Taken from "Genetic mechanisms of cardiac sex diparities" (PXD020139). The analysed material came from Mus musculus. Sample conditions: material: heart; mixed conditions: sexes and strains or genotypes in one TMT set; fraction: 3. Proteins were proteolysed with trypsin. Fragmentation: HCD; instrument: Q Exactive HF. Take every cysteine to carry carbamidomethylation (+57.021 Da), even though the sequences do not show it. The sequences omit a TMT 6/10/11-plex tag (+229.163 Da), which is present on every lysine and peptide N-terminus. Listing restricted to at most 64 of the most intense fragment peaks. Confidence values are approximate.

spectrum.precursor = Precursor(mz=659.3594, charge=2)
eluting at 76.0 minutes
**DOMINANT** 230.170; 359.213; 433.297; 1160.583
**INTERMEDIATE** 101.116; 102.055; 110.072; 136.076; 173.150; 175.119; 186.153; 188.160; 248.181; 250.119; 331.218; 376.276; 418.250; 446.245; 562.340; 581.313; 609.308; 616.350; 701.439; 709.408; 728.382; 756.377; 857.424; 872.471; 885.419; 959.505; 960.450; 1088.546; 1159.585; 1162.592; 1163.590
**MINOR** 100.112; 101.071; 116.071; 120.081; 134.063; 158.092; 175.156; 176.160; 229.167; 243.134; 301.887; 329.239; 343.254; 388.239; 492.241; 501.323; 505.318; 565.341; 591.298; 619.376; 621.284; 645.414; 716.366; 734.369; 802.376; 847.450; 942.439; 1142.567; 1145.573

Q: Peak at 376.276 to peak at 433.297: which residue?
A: Difference 57.021, in line with glycine (G) (residue mass 57.021).

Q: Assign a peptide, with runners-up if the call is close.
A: ESYFEGK
Estimated confidence: very strong

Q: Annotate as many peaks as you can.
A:
mz,ion
102.06,imm. E
120.08,imm. F
136.08,imm. Y
230.17,whole tag
331.22,a1
359.21,b1
376.28,y1
418.25,a2
433.30,y2
446.25,b2
562.34,y3
581.31,a3
591.30,b3-H2O
609.31,b3
709.41,y4
728.38,a4
756.38,b4
857.42,a5
872.47,y5
885.42,b5
942.44,b6
959.51,y6

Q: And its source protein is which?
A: Solute carrier family 12 member 7 (Slc12a7, Q9WVL3), residues 61 to 67 (other genes whose proteins hold it: 1).